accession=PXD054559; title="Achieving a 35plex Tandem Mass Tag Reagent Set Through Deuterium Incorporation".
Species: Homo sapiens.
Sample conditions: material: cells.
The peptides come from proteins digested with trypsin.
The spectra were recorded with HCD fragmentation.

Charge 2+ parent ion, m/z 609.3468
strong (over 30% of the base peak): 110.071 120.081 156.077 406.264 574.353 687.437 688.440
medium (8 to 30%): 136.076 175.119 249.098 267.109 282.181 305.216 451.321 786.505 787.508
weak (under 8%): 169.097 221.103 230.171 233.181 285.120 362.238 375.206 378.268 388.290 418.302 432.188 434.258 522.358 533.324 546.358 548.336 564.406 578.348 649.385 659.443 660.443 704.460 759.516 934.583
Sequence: (+304.21)-TPALVFEH
Confidence in the match: 99%
Lower-ranked matches: none
Modifications: a TMTpro tag on the N-terminus
Chemical formula: C51[13C]7H89N11[15N]2O15
Mass error: +1.1 ppm
Intensity explained: 67%
Bonds covered: 6 of 7
Precursor neutral mass: 1216.679 Da
Cleavage: one end was not made by the enzyme
Residues the ladder does not order: P2-A3
Annotated peaks: 156.077 [y1], 110.071 [immonium H], 120.081 [immonium F], 406.264 [b1], 687.437 [b4], 574.353 [b3], 267.109 [y2-H2O], 305.216 [whole tag], 786.505 [b5], 282.181 [internal PAL], 659.443 [a4], 285.120 [y2], 432.188 [y3], 546.358 [a3], 169.097 [internal PA], 378.268 [a1]